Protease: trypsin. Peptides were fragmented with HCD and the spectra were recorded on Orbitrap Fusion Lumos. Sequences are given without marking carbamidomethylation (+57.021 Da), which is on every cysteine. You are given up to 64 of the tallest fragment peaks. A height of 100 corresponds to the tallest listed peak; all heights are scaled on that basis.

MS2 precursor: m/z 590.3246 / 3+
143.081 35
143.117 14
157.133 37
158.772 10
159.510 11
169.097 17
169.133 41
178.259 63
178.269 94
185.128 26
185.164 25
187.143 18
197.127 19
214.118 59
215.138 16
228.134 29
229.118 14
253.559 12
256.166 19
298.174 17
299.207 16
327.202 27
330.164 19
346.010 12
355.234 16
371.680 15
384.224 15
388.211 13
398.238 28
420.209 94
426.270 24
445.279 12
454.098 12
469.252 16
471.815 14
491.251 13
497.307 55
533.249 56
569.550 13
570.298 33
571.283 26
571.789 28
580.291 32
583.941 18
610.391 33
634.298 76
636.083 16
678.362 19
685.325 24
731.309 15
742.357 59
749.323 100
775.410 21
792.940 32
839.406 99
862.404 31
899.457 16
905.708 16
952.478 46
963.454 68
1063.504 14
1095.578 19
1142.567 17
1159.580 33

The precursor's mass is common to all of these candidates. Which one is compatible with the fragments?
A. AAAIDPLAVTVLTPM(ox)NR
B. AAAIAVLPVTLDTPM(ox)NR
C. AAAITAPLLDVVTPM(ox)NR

(B)
Number of matched b and y ions: 5 for A, 13 for B and 5 for C.

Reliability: very strong
Explained peaks:
| m/z | ion |
|---|---|
| 533.249 | y4 |
| 634.298 | y5 |
| 749.323 | y6 |
| 862.404 | y7 |
| 963.454 | y8 |
| 1159.580 | y10 |
| 580.291 | y10^2 |
| 143.081 | b2 |
| 214.118 | b3 |
| 327.202 | b4 |
| 398.238 | b5 |
| 497.307 | b6 |
| 610.391 | b7 |
| 469.252 | y4-CH4SO |
| 570.298 | y5-CH4SO |
| 685.325 | y6-CH4SO |
| 731.309 | y6-H2O |
| 899.457 | y8-CH4SO |
| 1095.578 | y10-CH4SO |
| 571.283 | y10-H2O^2 |
| 299.207 | a4 |
| 256.166 | internal-AAI |
| 298.174 | internal-PVT |
| 330.164 | internal-TLD |
| 355.234 | internal-AIAV |
| 571.789 | y10-H2O^2+i |